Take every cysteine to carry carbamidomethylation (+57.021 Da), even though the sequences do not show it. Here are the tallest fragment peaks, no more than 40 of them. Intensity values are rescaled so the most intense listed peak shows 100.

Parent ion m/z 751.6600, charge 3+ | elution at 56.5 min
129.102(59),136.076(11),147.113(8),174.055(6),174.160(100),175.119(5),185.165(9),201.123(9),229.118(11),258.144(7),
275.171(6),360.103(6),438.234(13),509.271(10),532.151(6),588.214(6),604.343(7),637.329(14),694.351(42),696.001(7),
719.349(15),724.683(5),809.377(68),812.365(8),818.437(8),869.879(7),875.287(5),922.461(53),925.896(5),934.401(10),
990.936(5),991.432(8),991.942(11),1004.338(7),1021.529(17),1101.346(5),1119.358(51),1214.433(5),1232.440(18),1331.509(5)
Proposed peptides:
1) VEDDEGDDEDIVIDGGAAYQK (prob. 99%)
Elemental formula: C93H141N23O42
Error: -1.0 ppm
Explained intensity: 66%
Bonds covered: 14 of 20
Observed mass: 2251.958 Da
Residues the ladder does not order: V1-E2, D3-E5, G6-D8, G16-A17
Peak annotations:
  809.377 y8
  129.102 y1-H2O
  922.461 y9
  1119.358 b10
  694.351 y7
  1232.440 b11
  1021.529 y10
  637.329 y6
  438.234 y3
  229.118 b2
  136.076 immonium Y
  509.271 y4
  201.123 a2
  147.113 y1
  258.144 y2-NH3
  1004.338 b9
  275.171 y2
  360.103 EDD internal
  588.214 b5
  875.287 b8
  1331.509 b12
  1214.433 b11-H2O
  1101.346 b10-H2O

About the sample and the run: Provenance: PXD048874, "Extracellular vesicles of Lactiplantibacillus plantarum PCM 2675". Proteins carried in extracellular vesicles of the probiotic Lactiplantibacillus plantarum PCM 2675 were identified by shotgun proteomics. Vesicles were isolated from cells grown on MRS agar, and two biological replicates were analysed; there is no comparison group in this dataset. Sample details: organism: Lactiplantibacillus plantarum; strain: PCM 2675; material: extracellular vesicles; medium: MRS agar. Enzyme used for proteolysis: trypsin. Instrument of acquisition: Q Exactive HF.